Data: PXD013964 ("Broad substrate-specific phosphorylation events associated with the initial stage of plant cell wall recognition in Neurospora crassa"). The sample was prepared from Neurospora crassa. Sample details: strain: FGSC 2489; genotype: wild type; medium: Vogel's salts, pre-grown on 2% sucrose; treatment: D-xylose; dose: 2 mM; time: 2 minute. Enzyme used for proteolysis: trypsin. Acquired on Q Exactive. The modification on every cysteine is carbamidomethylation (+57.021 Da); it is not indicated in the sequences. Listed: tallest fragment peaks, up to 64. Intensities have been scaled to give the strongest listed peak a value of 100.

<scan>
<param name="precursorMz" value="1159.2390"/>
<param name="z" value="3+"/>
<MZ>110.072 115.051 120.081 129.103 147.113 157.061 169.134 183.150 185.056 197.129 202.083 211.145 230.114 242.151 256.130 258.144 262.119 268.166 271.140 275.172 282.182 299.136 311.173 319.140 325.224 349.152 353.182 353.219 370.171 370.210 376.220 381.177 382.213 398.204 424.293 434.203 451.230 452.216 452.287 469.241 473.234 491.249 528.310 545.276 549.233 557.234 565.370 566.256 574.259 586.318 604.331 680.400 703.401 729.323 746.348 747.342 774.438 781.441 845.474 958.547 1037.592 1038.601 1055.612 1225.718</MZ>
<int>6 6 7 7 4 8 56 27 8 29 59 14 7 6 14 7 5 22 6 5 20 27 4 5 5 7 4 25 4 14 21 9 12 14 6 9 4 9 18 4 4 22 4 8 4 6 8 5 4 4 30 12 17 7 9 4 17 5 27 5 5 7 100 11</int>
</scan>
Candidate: SNPVANYLCSTHFWGPASNFGIPIAAVLDTQK
Estimated confidence: 0.99
Mods: only the fixed ones; Calculated mass: 3474.7031 Da; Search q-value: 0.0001; Protein match: Mitochondrial pyruvate carrier (NCU08794, Q7RWX0); Location: 14-45; Taxon: Neurospora crassa
Assigned peaks:
1055.612	y10
202.083	b2
169.134	internal-PV-CO
604.331	y5
197.129	internal-PV
183.150	internal-IP-CO
299.136	b3
845.474	y8
353.219	internal-PIAA
268.166	internal-PVA
491.249	y4
376.220	y3
282.182	internal-PIA
452.287	internal-PIAAV
774.438	y7
703.401	y6
370.210	a4
398.204	b4
211.145	internal-IP
256.130	internal-PAS
1225.718	y12
746.348	b7
381.177	b4-NH3
452.216	b5-NH3
545.276	internal-PVANY
185.056	b2-NH3
565.370	internal-PIAAVL
258.144	y2-NH3
120.081	imm F
230.114	internal-TQ
729.323	b7-NH3
349.152	internal-ANY
129.103	y1-H2O
242.151	internal-AAV
271.140	a3
110.072	imm H
566.256	b6-NH3
319.140	internal-NFG
262.119	internal-NF
1037.592	y10-H2O
275.172	y2
311.173	internal-NPV
147.113	y1
473.234	y4-H2O
528.310	y10 2+
469.241	b5
574.259	internal-PASNFG
586.318	y5-H2O
451.230	b5-H2O
370.171	internal-PASN